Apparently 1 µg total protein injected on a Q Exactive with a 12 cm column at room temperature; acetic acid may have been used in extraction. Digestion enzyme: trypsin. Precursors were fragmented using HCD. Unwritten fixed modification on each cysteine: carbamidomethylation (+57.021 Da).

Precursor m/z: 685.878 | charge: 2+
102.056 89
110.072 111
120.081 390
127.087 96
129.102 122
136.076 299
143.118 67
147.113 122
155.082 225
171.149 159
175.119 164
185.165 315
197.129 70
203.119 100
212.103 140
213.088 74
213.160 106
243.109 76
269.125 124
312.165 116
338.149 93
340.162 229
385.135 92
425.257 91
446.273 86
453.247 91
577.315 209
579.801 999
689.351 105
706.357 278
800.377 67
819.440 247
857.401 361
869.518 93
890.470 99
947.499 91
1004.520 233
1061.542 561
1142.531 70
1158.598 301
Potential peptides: {"LVPGGGALEMALSR": "confident"}
PTMs: none
Theoretical neutral mass: 1369.7388 Da
Cleavages seen: 10 of 13
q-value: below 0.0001
Precursor neutral mass: 1369.741 Da
Stretches of unproven order: L1-V2, A11-S13
Matched peaks:
mz,ion
102.056,Imm-E
127.087,int(PG-CO)
155.082,int(PG)
175.119,y(1)
185.165,a(2)
197.129,int(VP)
212.103,int(PGG)
213.160,b(2)
243.109,int(GGGA)
269.125,int(PGGG)
340.162,int(PGGGA)
446.273,y(4)
453.247,int(PGGGAL)
577.315,y(5)
579.801,y(12) 2+
706.357,y(6)
819.440,y(7)
890.470,y(8)
947.499,y(9)
1004.520,y(10)
1061.542,y(11)
1158.598,y(12)